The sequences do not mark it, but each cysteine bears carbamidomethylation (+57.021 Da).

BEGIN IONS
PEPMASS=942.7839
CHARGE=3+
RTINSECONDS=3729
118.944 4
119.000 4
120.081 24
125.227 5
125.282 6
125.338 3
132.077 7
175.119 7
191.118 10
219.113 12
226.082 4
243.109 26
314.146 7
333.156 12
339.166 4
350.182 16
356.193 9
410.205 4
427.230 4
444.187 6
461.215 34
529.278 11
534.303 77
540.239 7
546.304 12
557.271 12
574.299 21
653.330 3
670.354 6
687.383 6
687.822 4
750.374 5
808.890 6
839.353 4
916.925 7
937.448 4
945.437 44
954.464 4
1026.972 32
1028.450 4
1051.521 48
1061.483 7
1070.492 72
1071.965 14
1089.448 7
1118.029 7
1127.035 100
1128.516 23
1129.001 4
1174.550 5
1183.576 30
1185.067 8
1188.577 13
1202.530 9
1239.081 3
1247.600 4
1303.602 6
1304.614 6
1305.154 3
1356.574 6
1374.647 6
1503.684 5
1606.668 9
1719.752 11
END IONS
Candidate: FANQILSYGSELEADHPGFTDPVYR, 99%
Mods: none; Elemental formula: C128H184N32O41; Theoretical neutral mass: 2825.3297 Da; Matched intensity: 79%; Bond coverage: 18 of 24; Order not shown by the fragments: F1-A2, S10-E11, G18-F19, T20-D21, P22-Y24
Fragment assignments:
imm F: 120.081
y1: 175.119
a2: 191.118
b2: 219.113
int(NQ): 243.109
int(ANQ): 314.146
b3: 333.156
int(NQI): 356.193
int(ANQI): 427.230
b4-NH3: 444.187
b4: 461.215
y4: 534.303
a5: 546.304
b5-NH3: 557.271
b5: 574.299
b6-NH3: 670.354
b6: 687.383
y12^2+: 687.822
y6: 750.374
y14^2+: 808.890
y16^2+: 916.925
y8-NH3: 937.448
y17^2+: 945.437
y8: 954.464
y18^2+: 1026.972
y9: 1051.521
y19-H2O^2+: 1061.483
y19^2+: 1070.492
y20-H2O^2+: 1118.029
y20^2+: 1127.035
y21^2+: 1183.576
y10: 1188.577
y22-NH3^2+: 1239.081
y22^2+: 1247.600
y11: 1303.602
y23^2+: 1304.614
y12: 1374.647
y13: 1503.684

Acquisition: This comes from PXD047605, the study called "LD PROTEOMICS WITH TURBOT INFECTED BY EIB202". Biological source: Scophthalmus maximus. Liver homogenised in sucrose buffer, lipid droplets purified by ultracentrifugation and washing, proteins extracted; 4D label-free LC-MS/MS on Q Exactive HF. Sample details: material: liver lipid droplets; time: 48 hours post-injection; treatment: PBS injection (control). Protease: trypsin. Spectra were recorded on Q Exactive HF using HCD fragmentation.